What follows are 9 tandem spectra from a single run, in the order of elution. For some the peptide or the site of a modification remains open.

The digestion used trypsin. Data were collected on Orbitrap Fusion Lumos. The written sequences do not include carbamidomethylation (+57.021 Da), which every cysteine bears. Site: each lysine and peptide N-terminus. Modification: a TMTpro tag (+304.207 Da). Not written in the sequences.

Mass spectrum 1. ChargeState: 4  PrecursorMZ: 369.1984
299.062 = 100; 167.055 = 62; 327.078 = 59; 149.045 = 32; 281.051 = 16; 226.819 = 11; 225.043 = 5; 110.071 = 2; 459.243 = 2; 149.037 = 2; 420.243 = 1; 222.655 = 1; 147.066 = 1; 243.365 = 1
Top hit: DHSEQELRR
Confidence: 0.65
Next best: none of these (0.35)
Annotated peaks: 222.66 [y3^2]; 459.24 [y7^2]; 420.24 [b1]; 110.07 [imm. H]

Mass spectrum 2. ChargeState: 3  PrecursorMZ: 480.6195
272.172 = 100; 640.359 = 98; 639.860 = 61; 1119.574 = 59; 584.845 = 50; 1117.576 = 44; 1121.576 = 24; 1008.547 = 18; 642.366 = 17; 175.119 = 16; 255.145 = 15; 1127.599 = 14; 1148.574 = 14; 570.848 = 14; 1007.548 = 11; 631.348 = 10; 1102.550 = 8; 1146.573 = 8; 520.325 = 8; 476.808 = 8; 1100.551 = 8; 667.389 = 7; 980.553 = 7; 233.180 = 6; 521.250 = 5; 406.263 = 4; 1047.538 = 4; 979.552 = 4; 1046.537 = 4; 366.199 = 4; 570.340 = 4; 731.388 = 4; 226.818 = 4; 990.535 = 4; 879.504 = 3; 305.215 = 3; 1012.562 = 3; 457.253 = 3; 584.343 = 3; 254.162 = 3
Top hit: TNKSEPR
Confidence: 0.85
Next best: none of these (0.15)
Residues the ladder does not order: N2-K3
Annotated peaks: 175.12 [y1]; 272.17 [y2]; 406.26 [b1]; 476.81 [b3^2]; 520.33 [b4^2]; 584.85 [b5^2]; 254.16 [y2-18]; 255.15 [y2-17]; 305.22 [tag ion]

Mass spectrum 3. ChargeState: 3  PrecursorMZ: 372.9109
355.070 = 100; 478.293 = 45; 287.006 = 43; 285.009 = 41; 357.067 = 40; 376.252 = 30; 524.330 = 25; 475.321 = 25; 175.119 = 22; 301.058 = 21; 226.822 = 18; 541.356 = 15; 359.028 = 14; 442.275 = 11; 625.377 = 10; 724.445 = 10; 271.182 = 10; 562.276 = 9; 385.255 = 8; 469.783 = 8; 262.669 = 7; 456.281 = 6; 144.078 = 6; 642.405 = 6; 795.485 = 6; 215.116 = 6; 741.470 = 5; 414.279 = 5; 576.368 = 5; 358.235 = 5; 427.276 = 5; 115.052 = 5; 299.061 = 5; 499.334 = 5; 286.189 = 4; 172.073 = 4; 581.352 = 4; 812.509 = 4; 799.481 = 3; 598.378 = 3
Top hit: IGTRIPR
Confidence: 0.55
Next best: none of these (0.45)
Annotated peaks: 175.12 [y1]; 385.26 [y3]; 541.36 [y4]; 271.18 [y4^2]; 642.41 [y5]; 475.32 [b2]; 576.37 [b3]; 524.33 [y4-17]; 262.67 [y4-17^2]; 625.38 [y5-17]; 414.28 [b5-18^2]

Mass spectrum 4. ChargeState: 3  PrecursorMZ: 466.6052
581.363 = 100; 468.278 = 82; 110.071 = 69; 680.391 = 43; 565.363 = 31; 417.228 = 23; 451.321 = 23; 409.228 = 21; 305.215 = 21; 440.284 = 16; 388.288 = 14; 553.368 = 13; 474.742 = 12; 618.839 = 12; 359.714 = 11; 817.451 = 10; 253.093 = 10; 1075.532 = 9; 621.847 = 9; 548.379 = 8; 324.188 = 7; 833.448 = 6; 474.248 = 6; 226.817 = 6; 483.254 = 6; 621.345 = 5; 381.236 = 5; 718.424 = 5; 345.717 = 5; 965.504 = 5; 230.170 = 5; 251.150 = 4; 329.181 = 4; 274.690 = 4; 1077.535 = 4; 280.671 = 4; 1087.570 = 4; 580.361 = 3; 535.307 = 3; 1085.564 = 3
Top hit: RGEADNK
Confidence: 0.65
Next best: none of these (0.35)
Annotated peaks: 451.32 [y1]; 565.36 [y2]; 680.39 [y3]; 251.15 [y4^3]; 718.42 [b4]; 359.71 [b4^2]; 833.45 [b5]; 417.23 [b5^2]; 474.25 [b6^2]; 305.22 [tag ion]

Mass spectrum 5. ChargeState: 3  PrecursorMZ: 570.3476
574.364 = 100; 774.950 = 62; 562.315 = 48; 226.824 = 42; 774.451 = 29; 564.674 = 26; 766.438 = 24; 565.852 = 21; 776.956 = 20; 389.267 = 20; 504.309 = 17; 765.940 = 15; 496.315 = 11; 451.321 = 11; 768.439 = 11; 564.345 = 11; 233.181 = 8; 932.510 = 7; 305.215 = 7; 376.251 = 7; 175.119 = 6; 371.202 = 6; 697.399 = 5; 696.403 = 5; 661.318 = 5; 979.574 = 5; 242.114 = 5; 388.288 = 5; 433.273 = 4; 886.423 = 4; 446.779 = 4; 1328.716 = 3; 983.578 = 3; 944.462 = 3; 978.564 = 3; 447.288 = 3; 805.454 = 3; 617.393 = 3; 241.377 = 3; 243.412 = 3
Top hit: AADVRDIGKR
Confidence: 0.80
Next best: none of these (0.20)
Annotated peaks: 175.12 [y1]; 389.27 [y4^2]; 446.78 [y5^2]; 574.36 [y7^2]; 376.25 [b1]; 447.29 [b2]; 562.32 [b3]; 932.51 [b6]; 565.85 [y7-17^2]; 564.35 [precursor-18^3]; 564.67 [precursor-17^3]; 371.20 [DVR internal]; 305.22 [tag ion]

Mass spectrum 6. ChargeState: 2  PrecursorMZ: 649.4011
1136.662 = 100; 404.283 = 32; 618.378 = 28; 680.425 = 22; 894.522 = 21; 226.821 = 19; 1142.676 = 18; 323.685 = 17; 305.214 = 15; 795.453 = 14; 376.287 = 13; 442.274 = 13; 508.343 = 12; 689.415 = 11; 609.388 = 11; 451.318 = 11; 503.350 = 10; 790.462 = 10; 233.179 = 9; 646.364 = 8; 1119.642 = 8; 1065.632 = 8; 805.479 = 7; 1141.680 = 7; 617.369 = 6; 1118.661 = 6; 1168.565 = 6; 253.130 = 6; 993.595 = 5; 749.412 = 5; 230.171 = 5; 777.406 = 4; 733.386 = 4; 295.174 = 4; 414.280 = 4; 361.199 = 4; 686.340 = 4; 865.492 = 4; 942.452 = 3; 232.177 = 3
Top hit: VVDATGK
Confidence: 0.45
Next best: VDVATGK (0.30); none of these (0.25)
The order of two neighbouring residues is in doubt.
Annotated peaks for the first candidate: 451.32 [y1]; 508.34 [y2]; 609.39 [y3]; 680.43 [y4]; 795.45 [y5]; 894.52 [y6]; 404.28 [b1]; 503.35 [b2]; 618.38 [b3]; 689.42 [b4]; 790.46 [b5]; 376.29 [a1]; 305.21 [tag ion]

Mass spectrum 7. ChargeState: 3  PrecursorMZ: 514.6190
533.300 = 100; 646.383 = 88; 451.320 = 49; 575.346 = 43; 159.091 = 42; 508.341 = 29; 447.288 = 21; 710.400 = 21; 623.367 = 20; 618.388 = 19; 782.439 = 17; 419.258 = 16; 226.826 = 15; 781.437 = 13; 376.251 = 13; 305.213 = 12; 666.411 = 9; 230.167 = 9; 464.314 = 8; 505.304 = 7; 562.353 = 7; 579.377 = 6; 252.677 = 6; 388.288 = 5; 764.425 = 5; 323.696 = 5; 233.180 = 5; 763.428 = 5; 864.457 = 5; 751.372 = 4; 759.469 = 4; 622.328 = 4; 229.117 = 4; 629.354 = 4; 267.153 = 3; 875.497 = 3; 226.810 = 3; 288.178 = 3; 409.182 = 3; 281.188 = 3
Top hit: AAQAWSDGK
Confidence: 0.90
Residues the ladder does not order: none
Annotated peaks: 451.32 [y1]; 508.34 [y2]; 623.37 [y3]; 710.40 [y4]; 376.25 [b1]; 447.29 [b2]; 575.35 [b3]; 646.38 [b4]; 629.35 [b4-17]; 618.39 [a4]; 159.09 [imm. W]; 305.21 [tag ion]

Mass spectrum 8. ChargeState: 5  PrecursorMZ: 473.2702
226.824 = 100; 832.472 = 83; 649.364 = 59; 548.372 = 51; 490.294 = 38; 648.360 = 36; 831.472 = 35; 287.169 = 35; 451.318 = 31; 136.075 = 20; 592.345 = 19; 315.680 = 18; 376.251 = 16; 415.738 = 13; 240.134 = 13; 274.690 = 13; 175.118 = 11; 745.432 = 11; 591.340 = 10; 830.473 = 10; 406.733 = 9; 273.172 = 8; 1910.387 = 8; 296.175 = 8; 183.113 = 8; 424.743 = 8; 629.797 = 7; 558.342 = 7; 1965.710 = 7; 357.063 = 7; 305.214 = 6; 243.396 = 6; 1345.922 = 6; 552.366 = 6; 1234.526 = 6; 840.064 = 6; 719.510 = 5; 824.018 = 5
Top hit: ANTGVTLEPINSQNAPK
Confidence: 0.90
Residues the ladder does not order: V5-A15
Annotated peaks: 451.32 [y1]; 548.37 [y2]; 274.69 [y2^2]; 376.25 [b1]; 490.29 [b2]; 591.34 [b3]; 648.36 [b4]; 830.47 [b6-18]; 305.21 [tag ion]

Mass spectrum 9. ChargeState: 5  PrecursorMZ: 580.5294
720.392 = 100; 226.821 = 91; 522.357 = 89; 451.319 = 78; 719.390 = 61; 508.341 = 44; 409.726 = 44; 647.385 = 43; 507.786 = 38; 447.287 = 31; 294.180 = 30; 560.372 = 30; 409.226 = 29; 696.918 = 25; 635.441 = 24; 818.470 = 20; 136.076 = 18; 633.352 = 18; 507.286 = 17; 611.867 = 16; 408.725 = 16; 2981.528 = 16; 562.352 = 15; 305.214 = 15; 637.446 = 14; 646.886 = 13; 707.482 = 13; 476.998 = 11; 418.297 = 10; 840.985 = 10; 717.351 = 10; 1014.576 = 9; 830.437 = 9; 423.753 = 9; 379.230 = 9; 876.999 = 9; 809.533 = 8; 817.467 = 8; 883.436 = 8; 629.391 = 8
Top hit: AAISQASDVAALDNVRVEYLGK
Confidence: 0.60
Next best: none of these (0.40)
Annotated peaks: 451.32 [y1]; 508.34 [y2]; 840.99 [y12^2]; 447.29 [b2]; 560.37 [b3]; 629.39 [b4-18]; 136.08 [imm. Y]; 305.21 [tag ion]